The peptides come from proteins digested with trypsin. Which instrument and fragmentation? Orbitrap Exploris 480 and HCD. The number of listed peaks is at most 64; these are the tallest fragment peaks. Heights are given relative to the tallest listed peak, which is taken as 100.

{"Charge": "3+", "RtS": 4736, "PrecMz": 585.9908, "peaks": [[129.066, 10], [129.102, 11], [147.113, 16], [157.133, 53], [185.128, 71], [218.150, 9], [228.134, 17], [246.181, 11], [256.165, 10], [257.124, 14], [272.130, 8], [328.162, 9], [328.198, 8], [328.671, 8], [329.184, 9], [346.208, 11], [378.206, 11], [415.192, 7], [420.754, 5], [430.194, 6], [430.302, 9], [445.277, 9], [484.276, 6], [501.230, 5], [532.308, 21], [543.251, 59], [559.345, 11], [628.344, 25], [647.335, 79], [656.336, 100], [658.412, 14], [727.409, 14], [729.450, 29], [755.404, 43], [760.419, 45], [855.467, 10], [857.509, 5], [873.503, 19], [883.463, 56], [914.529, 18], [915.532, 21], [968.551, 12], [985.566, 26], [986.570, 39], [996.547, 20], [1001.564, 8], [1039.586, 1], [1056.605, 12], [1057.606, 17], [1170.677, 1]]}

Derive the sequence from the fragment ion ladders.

The precursor has m/z 585.9908 and charge 3+, which gives a neutral mass of 1754.951 Da.

The y-ion series, read from the C-terminus, with a start of 19.018 (water plus a proton):
y1 147.113: +128.095 = K
y2 218.150: +71.037 = A
y3 346.208: +128.058 = Q
y4 445.277: +99.069 = V
y5 532.308: +87.031 = S
y6 647.335: +115.027 = a mass that would fit D
y7 760.419: +113.084 = L/I
y8 873.503: +113.084 = L/I
y9 1001.564: +128.061 = Q
Delta (MH+ - last y): 754.39 = residues left unassigned

b ladder, read from the N-terminal end, beginning with a proton (1.007):
b? 415.192: +414.185 = residues left unassigned
b? 543.251: +128.059 = Q
b? 656.336: +113.085 = L/I
b? 755.404: +99.068 = V
b? 883.463: +128.059 = Q
b? 996.547: +113.084 = L/I

Sequence with mass gaps: [414.185]QLVQLL[115.027]SVQAK. L = Leu or Ile.

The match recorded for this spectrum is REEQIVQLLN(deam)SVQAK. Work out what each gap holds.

- REE: calculated 414.186, observed 414.185
- N(deam): calculated 115.027, observed 115.027
Whole peptide: calculated 1754.953 Da, measured 1754.951.

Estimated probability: 99%
Assigned peaks: {"147.113": "y1", "218.150": "y2", "346.208": "y3", "445.277": "y4", "532.308": "y5", "647.335": "y6", "760.419": "y7", "873.503": "y8", "1001.564": "y9", "415.192": "b3", "543.251": "b4", "272.130": "b4^2+", "656.336": "b5", "328.671": "b5^2+", "755.404": "b6", "378.206": "b6^2+", "883.463": "b7", "996.547": "b8", "129.102": "y1-H2O", "328.198": "y3-H2O", "329.184": "y3-NH3", "628.344": "a5", "727.409": "a6", "855.467": "a7", "968.551": "a8", "228.134": "internal VQ", "430.194": "internal N(deam)SVQ"}